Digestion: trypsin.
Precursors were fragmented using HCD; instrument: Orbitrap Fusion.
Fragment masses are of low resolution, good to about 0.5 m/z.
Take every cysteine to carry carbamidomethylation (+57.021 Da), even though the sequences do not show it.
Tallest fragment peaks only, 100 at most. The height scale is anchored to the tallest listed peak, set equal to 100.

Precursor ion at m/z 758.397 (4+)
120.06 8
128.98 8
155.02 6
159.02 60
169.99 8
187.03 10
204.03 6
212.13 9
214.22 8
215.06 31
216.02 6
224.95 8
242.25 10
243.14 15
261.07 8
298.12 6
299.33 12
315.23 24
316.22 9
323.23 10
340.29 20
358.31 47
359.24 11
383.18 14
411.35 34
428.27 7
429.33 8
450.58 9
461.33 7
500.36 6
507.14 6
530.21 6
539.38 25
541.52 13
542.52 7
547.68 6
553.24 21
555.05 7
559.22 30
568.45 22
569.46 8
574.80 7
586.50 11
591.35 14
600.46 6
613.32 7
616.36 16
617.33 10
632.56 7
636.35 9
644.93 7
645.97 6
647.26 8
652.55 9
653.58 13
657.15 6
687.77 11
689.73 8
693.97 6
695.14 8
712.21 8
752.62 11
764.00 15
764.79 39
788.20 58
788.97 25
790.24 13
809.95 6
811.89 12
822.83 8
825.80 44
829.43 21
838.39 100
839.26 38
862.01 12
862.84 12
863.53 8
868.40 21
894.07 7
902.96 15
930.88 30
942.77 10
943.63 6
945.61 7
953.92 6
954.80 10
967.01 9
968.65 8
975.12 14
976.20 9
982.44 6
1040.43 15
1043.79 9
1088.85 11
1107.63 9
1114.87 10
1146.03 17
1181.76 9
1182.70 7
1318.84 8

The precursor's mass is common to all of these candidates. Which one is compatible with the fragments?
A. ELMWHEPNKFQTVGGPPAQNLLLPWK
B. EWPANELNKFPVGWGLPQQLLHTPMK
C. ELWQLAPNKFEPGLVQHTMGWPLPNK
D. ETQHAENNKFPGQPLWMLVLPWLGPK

It's C: ELWQLAPNKFEPGLVQHTMGWPLPNK. Compare the matched b and y ions: 6 for A, 13 for B, 22 for C and 6 for D.

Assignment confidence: near certain
Explained peaks:
m/z 120.06: immonium F
m/z 159.02: immonium W
m/z 215.06: a2
m/z 243.14: b2
m/z 261.07: y2
m/z 340.29: y3-H2O
m/z 358.31: y3
m/z 359.24: y3 M+1
m/z 411.35: b3-H2O
m/z 429.33: b3
m/z 539.38: b4-H2O
m/z 559.22: y15+++
m/z 568.45: y5
m/z 569.46: y5 M+1
m/z 693.97: y18+++
m/z 788.20: y21+++
m/z 825.80: y22+++
m/z 838.39: b7 or y15++
m/z 862.01: b15++
m/z 868.40: y23+++
m/z 902.96: y16++
m/z 942.77: y8
m/z 943.63: y8 M+1
m/z 1040.43: y18++
m/z 1043.79: y9
m/z 1146.03: y20++